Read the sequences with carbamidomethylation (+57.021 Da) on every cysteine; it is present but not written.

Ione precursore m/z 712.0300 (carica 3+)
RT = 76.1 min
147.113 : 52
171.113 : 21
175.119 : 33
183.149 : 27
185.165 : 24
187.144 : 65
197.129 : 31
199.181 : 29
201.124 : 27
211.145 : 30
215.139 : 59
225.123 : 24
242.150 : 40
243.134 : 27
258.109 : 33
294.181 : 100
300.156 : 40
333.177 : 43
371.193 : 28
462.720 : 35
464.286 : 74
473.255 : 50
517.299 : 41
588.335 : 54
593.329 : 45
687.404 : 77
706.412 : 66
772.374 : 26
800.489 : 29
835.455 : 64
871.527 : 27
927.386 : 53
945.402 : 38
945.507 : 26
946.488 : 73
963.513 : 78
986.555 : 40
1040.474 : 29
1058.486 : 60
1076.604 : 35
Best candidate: LDGPVM(+15.99)GN(+0.98)GSIIQELEGLFK
ID confidence: medium
Precursor neutral mass: 2133.068 Da
Assignments: 147.11 y(1), 171.11 internal GL, 197.13 internal PV, 201.12 a(2), 215.14 internal EL-CO, 225.12 internal EL-H2O, 242.15 internal IQ, 243.13 internal EL, 258.11 internal QE, 294.18 y(2), 300.16 internal LEG, 371.19 internal IQE, 464.29 y(4), 473.26 y(8)-H2O++, 593.33 y(5), 706.41 y(6), 835.46 y(7), 927.39 b(10)-H2O, 945.40 b(10), 945.51 y(8)-H2O, 946.49 y(8)-NH3, 963.51 y(8), 1040.47 b(11)-H2O, 1058.49 b(11), 1076.60 y(9)

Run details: The sample was sourced from Aliivibrio salmonicida LFI1238. Sample details: strain: LFI1238; medium: minimal medium with 1% beta-chitin as sole carbon source; time: mid-exponential phase. Digested with trypsin. Peptides were fragmented with HCD and the spectra were recorded on Q Exactive.